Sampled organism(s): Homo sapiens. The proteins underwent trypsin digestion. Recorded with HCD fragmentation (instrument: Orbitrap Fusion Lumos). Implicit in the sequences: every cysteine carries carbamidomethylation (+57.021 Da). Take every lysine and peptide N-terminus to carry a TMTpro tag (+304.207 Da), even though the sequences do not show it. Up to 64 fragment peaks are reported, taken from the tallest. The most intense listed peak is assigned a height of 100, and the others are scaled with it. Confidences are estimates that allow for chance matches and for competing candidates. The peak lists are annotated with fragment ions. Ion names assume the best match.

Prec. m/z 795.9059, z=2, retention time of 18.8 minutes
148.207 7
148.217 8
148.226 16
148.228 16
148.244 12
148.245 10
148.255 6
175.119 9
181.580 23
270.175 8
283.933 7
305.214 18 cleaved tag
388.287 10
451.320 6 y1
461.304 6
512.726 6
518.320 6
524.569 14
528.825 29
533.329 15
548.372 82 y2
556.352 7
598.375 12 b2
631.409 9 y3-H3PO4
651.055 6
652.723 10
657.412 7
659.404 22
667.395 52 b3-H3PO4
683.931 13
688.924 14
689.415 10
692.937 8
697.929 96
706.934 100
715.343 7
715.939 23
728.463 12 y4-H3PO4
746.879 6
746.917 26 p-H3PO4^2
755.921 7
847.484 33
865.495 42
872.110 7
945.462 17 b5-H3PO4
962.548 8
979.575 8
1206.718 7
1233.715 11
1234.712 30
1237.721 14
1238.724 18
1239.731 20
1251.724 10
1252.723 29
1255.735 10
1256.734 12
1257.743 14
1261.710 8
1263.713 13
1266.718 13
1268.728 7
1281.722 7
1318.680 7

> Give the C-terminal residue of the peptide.
Lysine [K].

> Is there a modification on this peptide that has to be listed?
Yes, as follows: phosphorylation on S3 and phosphorylation on T5.

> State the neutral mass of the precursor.
Result 1589.797 Da; calc: (m/z − 1.00728) × 2.

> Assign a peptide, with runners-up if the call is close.
HRS(+79.97)PT(+79.97)PK
Confidence in the match: firm, 99%

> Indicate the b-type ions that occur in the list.
b2.

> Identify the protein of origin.
Serine/arginine repetitive matrix protein 2 (SRRM2, Q9UQ35), residues 229 to 235.

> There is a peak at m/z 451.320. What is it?
m/z 451.320 is assigned as y1, that is, the last residue (K), charge 1+.